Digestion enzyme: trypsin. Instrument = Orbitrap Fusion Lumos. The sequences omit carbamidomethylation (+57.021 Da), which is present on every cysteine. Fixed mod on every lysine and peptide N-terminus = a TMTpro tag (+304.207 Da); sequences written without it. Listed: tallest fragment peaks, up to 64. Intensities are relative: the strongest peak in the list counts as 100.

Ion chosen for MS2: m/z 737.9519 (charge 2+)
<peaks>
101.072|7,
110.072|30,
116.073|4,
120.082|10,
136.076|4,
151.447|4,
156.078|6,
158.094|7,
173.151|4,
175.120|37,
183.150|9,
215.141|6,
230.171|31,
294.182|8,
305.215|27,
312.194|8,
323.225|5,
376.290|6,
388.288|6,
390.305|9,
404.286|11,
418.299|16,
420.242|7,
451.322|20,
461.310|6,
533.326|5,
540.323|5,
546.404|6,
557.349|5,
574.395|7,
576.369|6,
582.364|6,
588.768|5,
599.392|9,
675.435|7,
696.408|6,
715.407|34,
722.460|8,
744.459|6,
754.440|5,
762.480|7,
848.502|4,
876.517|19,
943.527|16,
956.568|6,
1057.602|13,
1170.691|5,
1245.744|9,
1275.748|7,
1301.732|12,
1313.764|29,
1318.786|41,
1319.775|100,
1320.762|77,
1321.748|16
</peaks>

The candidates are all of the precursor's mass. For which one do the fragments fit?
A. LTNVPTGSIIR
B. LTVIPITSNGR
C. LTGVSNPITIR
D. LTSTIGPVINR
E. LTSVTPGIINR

C
b and y ions matched to peaks: 4 for A, 4 for B, 9 for C, 4 for D and 4 for E.

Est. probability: 0.99
Peak identities:
m/z 158.094: y1-NH3
m/z 175.120: y1
m/z 294.182: int. PIT-H2O
m/z 305.215: intact tag
m/z 312.194: int. PIT
m/z 390.305: a1
m/z 418.299: b1
m/z 576.369: b3
m/z 582.364: y5-NH3
m/z 599.392: y5
m/z 675.435: b4
m/z 696.408: y6-NH3
m/z 744.459: b5-H2O
m/z 762.480: b5
m/z 876.517: b6
m/z 956.568: y9
m/z 1057.602: y10
m/z 1170.691: b9-NH3